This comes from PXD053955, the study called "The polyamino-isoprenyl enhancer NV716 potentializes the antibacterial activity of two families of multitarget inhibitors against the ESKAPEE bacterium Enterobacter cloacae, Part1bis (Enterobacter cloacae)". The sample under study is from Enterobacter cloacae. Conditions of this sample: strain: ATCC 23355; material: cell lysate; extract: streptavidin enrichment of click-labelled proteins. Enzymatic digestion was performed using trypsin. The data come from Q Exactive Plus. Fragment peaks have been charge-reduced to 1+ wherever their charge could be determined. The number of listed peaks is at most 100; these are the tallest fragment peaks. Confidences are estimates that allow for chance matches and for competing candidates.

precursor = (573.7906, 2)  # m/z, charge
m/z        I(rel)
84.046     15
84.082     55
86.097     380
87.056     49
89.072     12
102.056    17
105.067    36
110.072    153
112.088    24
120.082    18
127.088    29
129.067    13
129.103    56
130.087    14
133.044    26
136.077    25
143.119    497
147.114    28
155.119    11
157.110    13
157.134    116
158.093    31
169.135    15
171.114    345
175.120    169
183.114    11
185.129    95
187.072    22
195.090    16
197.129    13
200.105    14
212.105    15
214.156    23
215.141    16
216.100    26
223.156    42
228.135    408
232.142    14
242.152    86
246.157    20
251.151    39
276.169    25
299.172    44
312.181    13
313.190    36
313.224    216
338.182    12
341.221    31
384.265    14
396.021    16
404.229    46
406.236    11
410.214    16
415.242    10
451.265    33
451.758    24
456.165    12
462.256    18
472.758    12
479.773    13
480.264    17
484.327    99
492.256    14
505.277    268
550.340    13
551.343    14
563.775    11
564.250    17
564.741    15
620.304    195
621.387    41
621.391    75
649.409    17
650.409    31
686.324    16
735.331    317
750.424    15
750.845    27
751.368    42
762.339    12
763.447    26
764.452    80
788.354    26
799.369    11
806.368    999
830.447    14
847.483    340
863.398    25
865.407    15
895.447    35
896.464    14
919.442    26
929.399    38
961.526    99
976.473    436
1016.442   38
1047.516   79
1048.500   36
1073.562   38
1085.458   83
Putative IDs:
* VAGIADDTGATR, 0.99
Mods: none; Calculated mass: 1145.5677 Da; Error: -0.9 ppm; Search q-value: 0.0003; Source protein: Aldo/keto reductase (HWQ14_22385, A0A7H8UKG8); Residues: 254-265
Annotation: 86.097 = imm(L/I), 112.088 = imm(R-NH3), 129.067 = int AG, 143.119 = a2, 157.110 = y1-H2O, 157.134 = int IA-CO, 158.093 = y1-NH3, 171.114 = b2, 175.120 = y1, 185.129 = int IA, 187.072 = int AD, 228.135 = b3, 242.152 = int AGI, 276.169 = y2, 313.190 = int AGIA, 313.224 = a4, 341.221 = b4, 404.229 = y4, 505.277 = y5, 620.304 = y6, 735.331 = y7, 788.354 = y8-H2O, 806.368 = y8, 976.473 = y10, 1047.516 = y11